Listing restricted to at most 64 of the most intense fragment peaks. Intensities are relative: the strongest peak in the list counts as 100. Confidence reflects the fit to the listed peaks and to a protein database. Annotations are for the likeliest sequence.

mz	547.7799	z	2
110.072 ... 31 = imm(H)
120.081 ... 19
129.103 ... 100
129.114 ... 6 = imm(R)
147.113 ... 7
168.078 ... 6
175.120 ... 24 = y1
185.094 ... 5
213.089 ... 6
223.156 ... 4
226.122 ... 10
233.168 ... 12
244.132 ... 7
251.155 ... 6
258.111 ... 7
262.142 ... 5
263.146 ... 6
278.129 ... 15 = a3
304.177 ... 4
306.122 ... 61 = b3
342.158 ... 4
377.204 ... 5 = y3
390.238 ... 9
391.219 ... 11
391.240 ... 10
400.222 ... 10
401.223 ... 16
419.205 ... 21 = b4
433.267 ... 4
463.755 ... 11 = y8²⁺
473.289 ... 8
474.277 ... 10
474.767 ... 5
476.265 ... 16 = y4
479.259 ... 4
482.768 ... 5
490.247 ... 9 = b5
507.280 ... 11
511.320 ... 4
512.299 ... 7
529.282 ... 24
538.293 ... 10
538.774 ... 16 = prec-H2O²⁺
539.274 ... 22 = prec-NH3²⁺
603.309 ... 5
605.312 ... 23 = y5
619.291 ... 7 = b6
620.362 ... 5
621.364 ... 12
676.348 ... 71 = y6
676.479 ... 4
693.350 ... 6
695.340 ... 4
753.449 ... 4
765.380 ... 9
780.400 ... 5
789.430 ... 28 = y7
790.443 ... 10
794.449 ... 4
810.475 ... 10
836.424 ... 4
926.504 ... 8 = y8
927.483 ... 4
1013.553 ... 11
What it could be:
* (pyro)-QGHLAEVMAR (confident, 99%)
PTMs: cyclisation to pyroglutamate on the N-terminus; Molecular formula: C46H75N15O14S; Calculated monoisotopic mass: 1093.5339 Da; Precursor error: +10.4 ppm; Intensity explained: 45%; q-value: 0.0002; Protein's organism: Acididesulfobacillus acetoxydans; Measured neutral mass: 1093.545 Da; Stretches of unproven order: Q1-G2, M8-A9

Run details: In terms of species, the sample is from Acididesulfobacillus acetoxydans. Digested with trypsin. How were the spectra acquired? On Orbitrap Exploris 480, using HCD.